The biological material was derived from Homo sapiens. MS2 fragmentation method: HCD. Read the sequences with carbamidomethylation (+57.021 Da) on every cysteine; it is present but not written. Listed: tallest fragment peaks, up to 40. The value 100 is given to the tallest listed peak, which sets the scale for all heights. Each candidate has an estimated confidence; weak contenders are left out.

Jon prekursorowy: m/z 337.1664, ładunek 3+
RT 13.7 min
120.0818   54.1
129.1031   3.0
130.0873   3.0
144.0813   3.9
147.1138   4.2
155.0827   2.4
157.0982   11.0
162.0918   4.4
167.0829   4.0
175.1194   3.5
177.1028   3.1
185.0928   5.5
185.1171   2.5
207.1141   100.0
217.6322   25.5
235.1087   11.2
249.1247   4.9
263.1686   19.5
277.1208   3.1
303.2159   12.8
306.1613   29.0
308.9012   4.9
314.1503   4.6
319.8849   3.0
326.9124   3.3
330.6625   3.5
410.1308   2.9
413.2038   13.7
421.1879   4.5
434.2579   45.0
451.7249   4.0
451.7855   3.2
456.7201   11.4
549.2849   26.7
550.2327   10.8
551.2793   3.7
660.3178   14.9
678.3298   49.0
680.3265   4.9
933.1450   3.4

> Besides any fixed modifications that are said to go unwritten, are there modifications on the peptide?
The answer is no.

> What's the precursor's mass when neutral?
Mass (neutral) 1008.477 Da, computed as (m/z − 1.00728) × 3.

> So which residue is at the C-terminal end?
K, lysine.

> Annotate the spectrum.
207.1141	internal SF-CO
120.0818	immonium F
678.3298	y5
434.2579	y3
549.2849	y4
217.6322	y3(2+)
660.3178	y5-H2O
413.2038	y6(2+)
303.2159	y2
456.7201	y7(2+)
235.1087	internal SF
157.0982	a2
185.0928	b2
249.1247	internal FE-CO
314.1503	b3-H2O
147.1138	y1
167.0829	b2-H2O
330.6625	y5-H2O(2+)
277.1208	internal FE
129.1031	y1-H2O
130.0873	y1-NH3

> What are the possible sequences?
{"PSFEDMRK": "99%"}

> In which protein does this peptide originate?
Activin receptor type-1 (ACVR1, Q04771), residues 439 to 446.